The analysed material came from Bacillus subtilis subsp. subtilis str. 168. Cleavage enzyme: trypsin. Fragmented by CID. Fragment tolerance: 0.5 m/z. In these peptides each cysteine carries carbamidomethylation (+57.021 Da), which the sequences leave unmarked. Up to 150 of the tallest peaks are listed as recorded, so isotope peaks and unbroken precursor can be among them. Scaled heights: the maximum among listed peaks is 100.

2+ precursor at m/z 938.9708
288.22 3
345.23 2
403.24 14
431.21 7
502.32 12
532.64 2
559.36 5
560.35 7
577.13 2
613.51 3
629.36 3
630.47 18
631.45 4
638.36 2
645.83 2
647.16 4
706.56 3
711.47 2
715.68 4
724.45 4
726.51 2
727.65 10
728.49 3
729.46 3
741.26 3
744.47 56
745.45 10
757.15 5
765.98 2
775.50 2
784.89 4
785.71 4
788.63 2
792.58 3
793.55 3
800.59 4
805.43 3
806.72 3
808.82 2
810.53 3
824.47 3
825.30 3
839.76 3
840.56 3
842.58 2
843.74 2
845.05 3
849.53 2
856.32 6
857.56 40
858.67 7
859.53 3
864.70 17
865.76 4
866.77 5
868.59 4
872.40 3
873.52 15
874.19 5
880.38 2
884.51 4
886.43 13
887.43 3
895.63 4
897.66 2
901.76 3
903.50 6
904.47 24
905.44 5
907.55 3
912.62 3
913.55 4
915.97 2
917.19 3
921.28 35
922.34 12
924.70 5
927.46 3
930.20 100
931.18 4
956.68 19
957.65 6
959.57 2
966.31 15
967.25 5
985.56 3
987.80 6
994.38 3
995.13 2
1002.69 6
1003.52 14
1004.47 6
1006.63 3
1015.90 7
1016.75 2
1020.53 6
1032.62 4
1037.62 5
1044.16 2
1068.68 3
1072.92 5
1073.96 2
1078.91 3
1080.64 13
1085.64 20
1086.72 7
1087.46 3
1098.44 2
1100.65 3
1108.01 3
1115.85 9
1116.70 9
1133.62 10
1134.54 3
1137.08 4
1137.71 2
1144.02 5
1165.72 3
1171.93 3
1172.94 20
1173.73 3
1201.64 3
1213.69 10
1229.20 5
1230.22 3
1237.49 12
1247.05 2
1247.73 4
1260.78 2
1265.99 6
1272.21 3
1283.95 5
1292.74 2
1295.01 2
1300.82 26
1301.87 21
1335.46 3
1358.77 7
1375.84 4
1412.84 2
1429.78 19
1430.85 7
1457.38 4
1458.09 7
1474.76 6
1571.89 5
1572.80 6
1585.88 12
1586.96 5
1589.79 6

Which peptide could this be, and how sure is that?
QYGVESQEVLNQVDRL
Assignment confidence: very high

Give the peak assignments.
precursor-H2O^2 at 930.20, y6 at 744.47, y7 at 857.56, b8 at 921.28, y11 at 1300.82, b8-NH3 at 904.47, y11 isotope at 1301.87, y9 at 1085.64, y12 at 1429.78, y8 at 956.68, y5 at 630.47, b15^2 at 873.52, y3 at 403.24, b9-NH3 at 1003.52, y14 at 1585.88, b8 isotope at 922.34, y4 at 502.32, b10 at 1133.62, y6 isotope at 745.45, y10 at 1213.69, y7 isotope at 858.67, b12-NH3 at 1358.77, y12 isotope at 1430.85, y9 isotope at 1086.72, b5-NH3 at 560.35, b4-NH3 at 431.21, b13 at 1474.76, y8 isotope at 957.65, b14 at 1589.79, b8-H2O at 903.50, b9 at 1020.53, b14-NH3 at 1572.80, b9-NH3 isotope at 1004.47, y14 isotope at 1586.96, b8-NH3 isotope at 905.44, b5-H2O at 559.36, b11 at 1247.73, y5 isotope at 631.45, y2 at 288.22, y9-NH3 at 1068.68, b10 isotope at 1134.54

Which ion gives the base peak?
m/z 930.20: precursor-H2O^2, the whole peptide after loss of water.

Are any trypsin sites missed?
1 left uncut: after R15.

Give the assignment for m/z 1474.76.
The ion b13 gives the peak at m/z 1474.76; it corresponds to the first 13 residues (QYGVESQEVLNQV), charge 1+.

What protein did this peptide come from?
Protein YukE (yukE, C0SP85), residues 18 to 33.